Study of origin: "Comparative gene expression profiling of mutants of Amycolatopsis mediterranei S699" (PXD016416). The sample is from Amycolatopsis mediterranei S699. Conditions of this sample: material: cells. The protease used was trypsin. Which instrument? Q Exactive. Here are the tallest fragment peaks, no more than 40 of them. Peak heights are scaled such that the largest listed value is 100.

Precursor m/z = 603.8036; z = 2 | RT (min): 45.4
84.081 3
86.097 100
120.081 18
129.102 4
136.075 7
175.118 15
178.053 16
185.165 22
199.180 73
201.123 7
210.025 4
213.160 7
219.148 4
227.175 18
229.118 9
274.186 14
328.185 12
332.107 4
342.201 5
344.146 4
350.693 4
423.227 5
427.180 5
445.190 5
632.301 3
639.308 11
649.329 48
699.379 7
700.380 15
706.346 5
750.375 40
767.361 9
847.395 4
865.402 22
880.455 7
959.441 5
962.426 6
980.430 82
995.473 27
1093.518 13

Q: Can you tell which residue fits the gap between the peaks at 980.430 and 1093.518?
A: It works out to 113.088, which fits leucine or isoleucine (L/I) (residue mass 113.084).

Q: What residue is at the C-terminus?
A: R, arginine.

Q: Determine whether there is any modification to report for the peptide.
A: Modifications to report: none.

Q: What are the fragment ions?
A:
175.118: y1
649.329: y5
750.375: y6
865.402: y7
980.430: y8
1093.518: y9
227.175: b2
342.201: b3
632.301: y5-NH3
847.395: y7-H2O
962.426: y8-H2O
199.180: a2
201.123: internal-LD-CO
229.118: internal-LD
332.107: internal-DDT
344.146: internal-LDD
445.190: internal-LDDT
86.097: imm L/I
120.081: imm F

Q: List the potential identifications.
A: LLDDTPETFR (prob. 0.99)
Another precursor seems to contribute: LVDLQYSDVR (2+), giving b2 213.160, y2 274.186, b3 328.185, y5 639.308, y6 767.361, y7 880.455, y8 995.473